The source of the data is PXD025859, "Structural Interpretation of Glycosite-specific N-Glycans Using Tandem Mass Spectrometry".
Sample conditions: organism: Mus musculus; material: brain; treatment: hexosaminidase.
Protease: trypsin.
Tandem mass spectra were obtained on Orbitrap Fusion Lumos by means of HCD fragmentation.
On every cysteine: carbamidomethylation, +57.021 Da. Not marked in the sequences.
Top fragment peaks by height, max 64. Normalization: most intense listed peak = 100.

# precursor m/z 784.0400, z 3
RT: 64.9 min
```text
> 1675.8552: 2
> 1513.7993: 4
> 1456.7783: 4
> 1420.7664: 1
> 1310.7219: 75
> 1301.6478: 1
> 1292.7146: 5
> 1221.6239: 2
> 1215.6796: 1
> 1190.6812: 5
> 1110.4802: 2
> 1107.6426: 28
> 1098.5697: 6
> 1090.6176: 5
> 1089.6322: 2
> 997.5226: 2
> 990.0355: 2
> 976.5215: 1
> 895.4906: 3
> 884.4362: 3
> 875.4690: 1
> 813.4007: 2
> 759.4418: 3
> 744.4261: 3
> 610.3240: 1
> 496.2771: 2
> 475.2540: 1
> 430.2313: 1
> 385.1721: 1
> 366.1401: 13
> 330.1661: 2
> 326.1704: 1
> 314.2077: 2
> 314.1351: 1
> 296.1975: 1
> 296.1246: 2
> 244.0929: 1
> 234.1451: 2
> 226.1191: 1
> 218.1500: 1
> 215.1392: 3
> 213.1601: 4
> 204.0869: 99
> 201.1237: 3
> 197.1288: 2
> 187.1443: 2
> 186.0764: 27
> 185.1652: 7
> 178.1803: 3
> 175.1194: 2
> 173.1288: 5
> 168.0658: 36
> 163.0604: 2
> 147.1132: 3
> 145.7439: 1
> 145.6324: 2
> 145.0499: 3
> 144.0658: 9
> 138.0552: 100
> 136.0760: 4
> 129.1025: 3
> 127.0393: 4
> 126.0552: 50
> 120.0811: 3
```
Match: VLTLAN[+1241.4545]FTTK via the M+1 peak [0.90]
PTMs: an N-glycan of composition HexNAc3Hex3Fuc1 on N6; Intensity explained: 75%; Backbone bonds with an ion: 6 of 9; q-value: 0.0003; Protein match: Thy-1 membrane glycoprotein (Thy1, P01831); Location: 89-98; Organism: Mus musculus; Measured neutral mass: 2349.098 Da (M+1 peak); Residues the ladder does not order: V1-L2, L4-A5
Peak identities: 120.0811 F immonium, 129.1025 y1-H2O, 138.0552 HexNAc fragment, 144.0658 HexNAc fragment, 147.1132 y1, 168.0658 HexNAc-2H2O, 185.1652 a2, 186.0764 HexNAc-H2O, 187.1443 int LT-CO, 197.1288 int LT-H2O, 204.0869 HexNAc, 213.1601 b2, 215.1392 int LT, 296.1975 b3-H2O, 314.2077 b3, 366.1401 HexHexNAc, 496.2771 y4, 610.3240 y5, 759.4418 b7, 895.4906 y8, 1107.6426 Y0, 1310.7219 Y1, 1456.7783 Y1+Fuc, 1513.7993 Y2, 1675.8552 Y3